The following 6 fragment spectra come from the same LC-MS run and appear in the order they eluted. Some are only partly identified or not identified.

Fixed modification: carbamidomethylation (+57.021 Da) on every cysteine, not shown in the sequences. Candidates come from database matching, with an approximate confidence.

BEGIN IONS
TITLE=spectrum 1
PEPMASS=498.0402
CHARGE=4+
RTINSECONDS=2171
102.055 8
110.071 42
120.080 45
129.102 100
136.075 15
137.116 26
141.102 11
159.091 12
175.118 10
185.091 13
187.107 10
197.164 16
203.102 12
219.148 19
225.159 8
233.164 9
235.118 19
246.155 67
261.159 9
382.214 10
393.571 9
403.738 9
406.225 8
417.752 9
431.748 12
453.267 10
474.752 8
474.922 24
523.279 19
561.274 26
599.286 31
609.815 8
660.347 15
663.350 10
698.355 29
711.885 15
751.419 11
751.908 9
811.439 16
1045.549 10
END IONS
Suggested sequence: KIFVGTKGIPHLVTHDAR
How sure: strong
Not ruled out: none in contention
Protein's organism: Homo sapiens
What each peak is: y2 = 246.155; immonium F = 120.080; immonium H = 110.071; y5 = 599.286; y6 = 698.355; int(PH) = 235.118; y9 2+ = 523.279; y7 = 811.439; y14 2+ = 751.419; y9 = 1045.549; y1 = 175.118; int(IF) = 261.159; int(IF-CO) = 233.164; b11 3+ = 393.571; y7 2+ = 406.225; y8 2+ = 474.752; b2-NH3 = 225.159

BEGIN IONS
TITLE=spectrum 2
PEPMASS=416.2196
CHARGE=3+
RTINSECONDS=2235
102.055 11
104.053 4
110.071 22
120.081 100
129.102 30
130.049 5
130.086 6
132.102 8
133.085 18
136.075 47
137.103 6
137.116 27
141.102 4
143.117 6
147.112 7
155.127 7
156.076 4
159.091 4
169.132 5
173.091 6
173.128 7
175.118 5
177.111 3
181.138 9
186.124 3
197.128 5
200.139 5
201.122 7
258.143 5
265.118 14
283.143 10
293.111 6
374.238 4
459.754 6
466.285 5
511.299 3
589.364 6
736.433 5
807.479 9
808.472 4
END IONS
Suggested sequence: FYEAFSKNLK
How sure: very strong
Not ruled out: none in contention
Protein's organism: Homo sapiens
What each peak is: immonium F = 120.081; immonium Y = 136.075; y1-H2O = 129.102; int(YE-CO) = 265.118; immonium E = 102.055; a2 = 283.143; y1 = 147.112; int(YE) = 293.111; y8-H2O 2+ = 459.754; y1-NH3 = 130.086; y5 = 589.364; y6 = 736.433; y3 = 374.238

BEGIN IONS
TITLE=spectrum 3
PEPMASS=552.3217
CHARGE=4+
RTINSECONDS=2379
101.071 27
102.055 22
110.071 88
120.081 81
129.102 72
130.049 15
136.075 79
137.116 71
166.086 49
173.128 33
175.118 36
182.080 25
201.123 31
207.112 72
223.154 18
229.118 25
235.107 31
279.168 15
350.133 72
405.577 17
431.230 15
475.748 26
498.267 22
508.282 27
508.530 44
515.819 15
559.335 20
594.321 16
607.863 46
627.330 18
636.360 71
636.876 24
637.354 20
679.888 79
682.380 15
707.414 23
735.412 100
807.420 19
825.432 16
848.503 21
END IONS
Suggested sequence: [+42.0106]-SGPRPVVLSGPSGAGKSTLLKR
How sure: strong
Not ruled out: none in contention
Protein's organism: Homo sapiens
What each peak is: b7 = 735.412; y14 2+ = 679.888; y12 2+ = 607.863; y1 = 175.118; a7 = 707.414; int(PSGAGK) = 498.267; a1 = 102.055; b8 = 848.503; y11 2+ = 559.335; y12 3+ = 405.577; y10 2+ = 515.819; b1 = 130.049

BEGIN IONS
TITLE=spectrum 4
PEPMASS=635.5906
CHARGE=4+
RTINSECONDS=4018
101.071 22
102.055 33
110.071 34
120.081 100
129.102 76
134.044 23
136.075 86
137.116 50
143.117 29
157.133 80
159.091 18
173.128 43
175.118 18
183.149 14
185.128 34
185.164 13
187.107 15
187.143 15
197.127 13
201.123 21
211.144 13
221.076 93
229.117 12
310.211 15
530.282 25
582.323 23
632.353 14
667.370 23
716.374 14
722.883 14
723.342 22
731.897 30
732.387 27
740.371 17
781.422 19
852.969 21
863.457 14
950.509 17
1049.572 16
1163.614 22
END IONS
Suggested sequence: AITTGLQEYVEAVSFQHFIKTR picked at isotope +1
How sure: strong
Not ruled out: none in contention
Protein's organism: Homo sapiens
What each peak is: immonium F = 120.081; immonium Y = 136.075; a2 = 157.133; immonium H = 110.071; b2 = 185.128; immonium E = 102.055; y12 2+ = 731.897; y8-NH3 2+ = 530.282; y11 2+ = 667.370; y9 2+ = 582.323; y9 = 1163.614; immonium Q = 101.071; int(VE-CO) = 201.123; y13 2+ = 781.422; y1 = 175.118; int(VS) = 187.107; y12-H2O 2+ = 722.883; int(VE) = 229.117

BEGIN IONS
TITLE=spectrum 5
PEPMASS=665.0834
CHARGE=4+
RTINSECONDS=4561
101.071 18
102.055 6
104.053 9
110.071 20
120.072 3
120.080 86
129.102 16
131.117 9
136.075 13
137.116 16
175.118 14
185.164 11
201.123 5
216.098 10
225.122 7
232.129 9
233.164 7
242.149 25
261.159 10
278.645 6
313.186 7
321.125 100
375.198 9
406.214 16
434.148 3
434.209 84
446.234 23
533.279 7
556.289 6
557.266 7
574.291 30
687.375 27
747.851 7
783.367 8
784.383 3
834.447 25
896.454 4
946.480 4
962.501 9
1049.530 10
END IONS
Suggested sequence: IQASTMAFKQMEQISQFLQAAER picked at isotope +1
How sure: strong
Not ruled out: none in contention
Protein's organism: Homo sapiens
What each peak is: immonium F = 120.080; y5 = 574.291; y6 = 687.375; b2 = 242.149; y7 = 834.447; y4 = 446.234; immonium Q = 101.071; y1 = 175.118; y9 = 1049.530; int(SQ) = 216.098; int(FL) = 261.159; immonium M = 104.053; y8 = 962.501; y3 = 375.198; b13 2+ = 747.851; y5-NH3 = 557.266; b2-NH3 = 225.122; int(FL-CO) = 233.164; b3 = 313.186; y5-H2O 2+ = 278.645; immonium E = 102.055; int(IS) = 201.123

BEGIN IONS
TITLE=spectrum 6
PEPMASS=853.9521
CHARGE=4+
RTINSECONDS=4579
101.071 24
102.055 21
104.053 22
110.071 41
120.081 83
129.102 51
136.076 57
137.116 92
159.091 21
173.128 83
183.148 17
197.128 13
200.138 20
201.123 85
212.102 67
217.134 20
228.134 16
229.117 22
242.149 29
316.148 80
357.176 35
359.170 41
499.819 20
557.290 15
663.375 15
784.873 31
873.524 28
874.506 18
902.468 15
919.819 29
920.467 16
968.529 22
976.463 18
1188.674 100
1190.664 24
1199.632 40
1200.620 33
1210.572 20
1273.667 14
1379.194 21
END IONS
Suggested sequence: SLDIQVPNFPADETKGFHQVPFAPIVFIER picked at isotope +1
How sure: weak
Not ruled out: none in contention
What each peak is: y10 = 1188.674; b2 = 201.123; a2 = 173.128; immonium F = 120.081; b3 = 316.148; int(PN) = 212.102; immonium H = 110.071; int(PNF) = 359.170; y21 2+ = 1199.632; int(DIQ) = 357.176; int(IQ) = 242.149; y7 = 873.524; immonium Q = 101.071; int(LD) = 229.117; immonium E = 102.055; int(QV-CO) = 200.138; int(QV) = 228.134; b5 = 557.290; y5 = 663.375; int(VP) = 197.128

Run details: The analysed material came from Homo sapiens. The digest was prepared with trypsin. Note that fragmentation was by HCD.